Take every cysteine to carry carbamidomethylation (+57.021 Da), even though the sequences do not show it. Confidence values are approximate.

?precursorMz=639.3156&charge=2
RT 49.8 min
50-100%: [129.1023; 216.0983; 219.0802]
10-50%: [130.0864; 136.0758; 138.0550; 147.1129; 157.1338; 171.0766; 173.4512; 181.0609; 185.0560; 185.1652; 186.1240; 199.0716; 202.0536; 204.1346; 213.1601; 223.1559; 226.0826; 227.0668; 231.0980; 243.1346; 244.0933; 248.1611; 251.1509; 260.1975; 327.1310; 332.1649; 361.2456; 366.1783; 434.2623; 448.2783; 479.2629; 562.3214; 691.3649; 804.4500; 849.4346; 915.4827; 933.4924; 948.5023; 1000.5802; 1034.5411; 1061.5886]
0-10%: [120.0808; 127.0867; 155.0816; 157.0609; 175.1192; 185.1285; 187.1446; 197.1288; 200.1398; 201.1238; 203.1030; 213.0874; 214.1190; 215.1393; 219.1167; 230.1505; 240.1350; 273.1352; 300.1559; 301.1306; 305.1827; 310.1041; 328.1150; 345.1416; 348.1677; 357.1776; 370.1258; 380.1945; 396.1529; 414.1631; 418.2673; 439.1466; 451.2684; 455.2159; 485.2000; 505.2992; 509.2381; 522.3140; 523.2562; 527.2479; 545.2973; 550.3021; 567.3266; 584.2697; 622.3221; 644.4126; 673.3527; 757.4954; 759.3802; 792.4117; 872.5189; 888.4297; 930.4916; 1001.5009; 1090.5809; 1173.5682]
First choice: NETELENSTLK (99%)
Formula: C52H88N14O23
Theoretical neutral mass: 1276.6147 Da
Cleavages seen: 9 of 10
Protein match: Uncharacterized protein (HMPREF0397_0777, D5RC42)
Stretches of unproven order: N1-E2
Peak assignments:
147.11: y1
260.20: y2
361.25: y3
448.28: y4
562.32: y5
691.36: y6
804.45: y7
933.49: y8
1034.54: y9
244.09: b2
345.14: b3
129.10: y1-18
130.09: y1-17
545.30: y5-17
673.35: y6-18
915.48: y8-18
226.08: b2-18
227.07: b2-17
327.13: b3-18
328.12: b3-17
216.10: a2
357.18: internal LEN

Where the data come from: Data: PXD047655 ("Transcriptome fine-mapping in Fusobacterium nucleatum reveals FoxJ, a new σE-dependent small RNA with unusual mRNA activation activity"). Origin (species): Fusobacterium nucleatum subsp. nucleatum ATCC 23726. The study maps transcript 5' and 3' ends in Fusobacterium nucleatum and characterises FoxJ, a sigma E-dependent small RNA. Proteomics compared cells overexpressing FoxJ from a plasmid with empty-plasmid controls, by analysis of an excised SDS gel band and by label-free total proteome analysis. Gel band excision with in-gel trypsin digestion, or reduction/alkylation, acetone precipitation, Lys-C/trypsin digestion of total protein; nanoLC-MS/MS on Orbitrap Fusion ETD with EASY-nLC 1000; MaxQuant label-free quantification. Conditions of this sample: strain: ATCC 23726; material: cells; genome: NZ_CP028109.1. Protease used: trypsin. For these measurements the instrument was Orbitrap Fusion and fragmentation was done by HCD.